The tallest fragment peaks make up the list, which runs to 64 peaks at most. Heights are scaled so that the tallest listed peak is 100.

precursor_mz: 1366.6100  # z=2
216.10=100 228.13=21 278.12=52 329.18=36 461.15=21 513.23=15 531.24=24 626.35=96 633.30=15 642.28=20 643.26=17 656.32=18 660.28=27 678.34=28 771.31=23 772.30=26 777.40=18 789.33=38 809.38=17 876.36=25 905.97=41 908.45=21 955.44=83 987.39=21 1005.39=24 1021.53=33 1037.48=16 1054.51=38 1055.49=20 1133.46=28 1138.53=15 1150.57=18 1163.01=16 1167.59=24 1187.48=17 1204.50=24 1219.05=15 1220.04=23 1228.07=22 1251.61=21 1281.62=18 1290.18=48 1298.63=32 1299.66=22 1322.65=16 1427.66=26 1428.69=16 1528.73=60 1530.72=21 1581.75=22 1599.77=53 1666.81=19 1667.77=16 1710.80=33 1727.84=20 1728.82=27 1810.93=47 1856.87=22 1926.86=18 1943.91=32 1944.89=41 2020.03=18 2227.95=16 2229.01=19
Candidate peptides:
1. TNISDEESEQATEMLVHNAQNLMQ [0.99]
PTMs: none; Elemental formula: C110H178N32O45S2; Mass error: -0.4 ppm; Intensity explained: 64%; Cleavages seen: 17 of 23
Peak assignments:
b2 216.10
y8 955.44
y13 1528.73
y14 1599.77
y2 278.12
y9 1054.51
b7 789.33
b3 329.18
y15-NH3 1710.80
y17 1943.91
y11 1298.63
b10 1133.46
b6 660.28
y12 1427.66
b7-NH3 772.30
b8 876.36
y10 1167.59
b5 531.24
b9 1005.39
b11 1204.50
b7-H2O 771.31
y14-H2O 1581.75
y16 1856.87
b22²⁺ 1228.07
internal NI 228.13
internal SDEE 461.15
b9-H2O 987.39
b6-H2O 642.28
y15 1727.84
y17-NH3 1926.86
y11-NH3 1281.62
y10-NH3 1150.57
b6-NH3 643.26
b11-NH3 1187.48
y9-NH3 1037.48
b21-NH3²⁺ 1163.01
b20 2227.95
b22-H2O²⁺ 1219.05
b5-H2O 513.23
y5 633.30

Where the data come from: Sampled organism(s): Homo sapiens. The sample: material: peripheral blood mononuclear cell nuclear extract; treatment: none (nuclear proteome); extract: nuclear extract, FASP digest; method: label-free, SAX fractionation; fraction: SAX pH 3. The fragmentation method was HCD.